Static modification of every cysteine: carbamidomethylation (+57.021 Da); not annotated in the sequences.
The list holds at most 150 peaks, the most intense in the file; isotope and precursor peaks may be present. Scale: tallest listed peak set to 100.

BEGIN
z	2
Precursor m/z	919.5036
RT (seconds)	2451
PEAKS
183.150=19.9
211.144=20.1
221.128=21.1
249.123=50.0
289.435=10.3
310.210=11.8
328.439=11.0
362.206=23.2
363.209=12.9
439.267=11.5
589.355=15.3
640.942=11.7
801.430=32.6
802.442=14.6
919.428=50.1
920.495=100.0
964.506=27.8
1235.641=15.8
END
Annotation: y(5) (589.355), y(7) +PD (801.430), y(8) +Y (964.506), y(11) +GTL (1235.641), b(2) +TF (249.123), b(3) +L (362.206), a(2) (221.128)
Candidate: TFLLQGTLYPDIIESK
Posterior probability: 0.90
Other candidates: nothing close
Chemical formula: C86H136N18O26 | Precursor error: +2.9 ppm | Intensity explained: 40% | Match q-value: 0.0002 | Neutral mass: 1836.993 Da

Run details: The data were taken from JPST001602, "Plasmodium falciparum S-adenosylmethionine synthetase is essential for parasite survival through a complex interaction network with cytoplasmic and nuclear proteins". Sample details: organism: Plasmodium falciparum; strain: NF54; extract: streptavidin pull-down of biotinylated proteins; method: nanoLC-MS/MS Orbitrap Exploris 480 DDA positive mode. Cleavage enzyme: trypsin. Frag. method: HCD.